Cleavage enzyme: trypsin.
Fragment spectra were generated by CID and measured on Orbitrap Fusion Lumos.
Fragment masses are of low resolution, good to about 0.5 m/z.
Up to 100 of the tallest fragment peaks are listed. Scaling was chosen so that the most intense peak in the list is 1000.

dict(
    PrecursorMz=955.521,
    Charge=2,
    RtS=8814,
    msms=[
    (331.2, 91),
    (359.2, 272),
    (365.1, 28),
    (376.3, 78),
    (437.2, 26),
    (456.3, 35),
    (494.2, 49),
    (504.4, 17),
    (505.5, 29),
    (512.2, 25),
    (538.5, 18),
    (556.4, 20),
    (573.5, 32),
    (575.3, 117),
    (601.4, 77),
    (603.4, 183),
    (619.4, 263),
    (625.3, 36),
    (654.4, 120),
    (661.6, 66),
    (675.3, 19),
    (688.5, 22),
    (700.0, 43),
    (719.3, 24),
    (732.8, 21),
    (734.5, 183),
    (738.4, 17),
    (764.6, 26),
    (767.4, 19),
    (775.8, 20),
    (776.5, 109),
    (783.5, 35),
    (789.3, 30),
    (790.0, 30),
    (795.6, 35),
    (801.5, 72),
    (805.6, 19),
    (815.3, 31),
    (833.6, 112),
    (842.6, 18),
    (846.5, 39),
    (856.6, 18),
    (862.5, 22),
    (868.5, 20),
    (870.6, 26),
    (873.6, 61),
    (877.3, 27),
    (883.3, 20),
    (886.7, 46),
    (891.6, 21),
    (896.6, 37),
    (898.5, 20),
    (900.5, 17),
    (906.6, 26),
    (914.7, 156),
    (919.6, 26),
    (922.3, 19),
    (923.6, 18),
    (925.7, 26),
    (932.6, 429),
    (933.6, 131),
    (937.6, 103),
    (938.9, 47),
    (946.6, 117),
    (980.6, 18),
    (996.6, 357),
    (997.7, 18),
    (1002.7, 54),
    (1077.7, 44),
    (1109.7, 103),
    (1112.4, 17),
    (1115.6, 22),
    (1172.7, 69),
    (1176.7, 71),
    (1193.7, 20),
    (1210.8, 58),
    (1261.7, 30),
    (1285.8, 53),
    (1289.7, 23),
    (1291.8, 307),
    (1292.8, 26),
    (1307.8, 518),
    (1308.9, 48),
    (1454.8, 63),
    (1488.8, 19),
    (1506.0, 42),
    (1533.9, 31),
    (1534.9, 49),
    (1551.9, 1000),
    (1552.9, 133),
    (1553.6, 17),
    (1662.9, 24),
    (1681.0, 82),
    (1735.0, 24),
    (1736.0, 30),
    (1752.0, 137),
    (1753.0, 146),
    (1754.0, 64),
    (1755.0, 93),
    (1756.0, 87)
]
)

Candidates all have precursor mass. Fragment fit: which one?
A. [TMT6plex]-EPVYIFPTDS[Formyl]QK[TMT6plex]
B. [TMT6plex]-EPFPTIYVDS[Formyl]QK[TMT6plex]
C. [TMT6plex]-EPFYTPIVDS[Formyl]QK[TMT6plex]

Option B. Matched fragment ions of the b and y series: 13 for A, 23 for B and 18 for C.

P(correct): 0.90
Ions assigned: 376.3: y1; 504.4: y2; 619.4: y3; 734.5: y4; 833.6: y5; 996.6: y6; 1109.7: y7; 1210.8: y8; 1307.8: y9; 654.4: y9++; 1454.8: y10; 1551.9: y11; 776.5: y11++; 359.2: b1; 456.3: b2; 603.4: b3; 801.5: b5; 914.7: b6; 1077.7: b7; 1176.7: b8; 1291.8: b9; 601.4: y3-H2O; 1193.7: y8-NH3; 1289.7: y9-H2O; 1533.9: y11-H2O; 783.5: b5-H2O; 896.6: b6-H2O; 331.2: a1; 575.3: a3; 886.7: a6; 946.6: p-H2O++; 997.7: y6 iso1; 1292.8: b9 iso1; 1308.9: y9 iso1; 1552.9: y11 iso1